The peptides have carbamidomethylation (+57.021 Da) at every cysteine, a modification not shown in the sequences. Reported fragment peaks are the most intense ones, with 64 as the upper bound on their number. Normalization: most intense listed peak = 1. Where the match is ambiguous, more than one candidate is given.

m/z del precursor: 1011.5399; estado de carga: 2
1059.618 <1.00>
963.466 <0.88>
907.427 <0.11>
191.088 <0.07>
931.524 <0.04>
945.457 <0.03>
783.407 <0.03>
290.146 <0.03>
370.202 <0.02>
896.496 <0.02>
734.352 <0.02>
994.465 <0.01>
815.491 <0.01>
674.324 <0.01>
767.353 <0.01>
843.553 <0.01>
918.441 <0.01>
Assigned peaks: no ion series assigned
ID: no confident match
Neutral mass: 2021.065 Da

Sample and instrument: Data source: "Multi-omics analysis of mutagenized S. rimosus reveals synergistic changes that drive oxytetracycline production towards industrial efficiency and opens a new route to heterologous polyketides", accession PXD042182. organism=Streptomyces rimosus subsp. rimosus. The digesting enzyme was trypsin. Instrument: Q Exactive HF. Note that fragments of known charge are reported as if singly charged.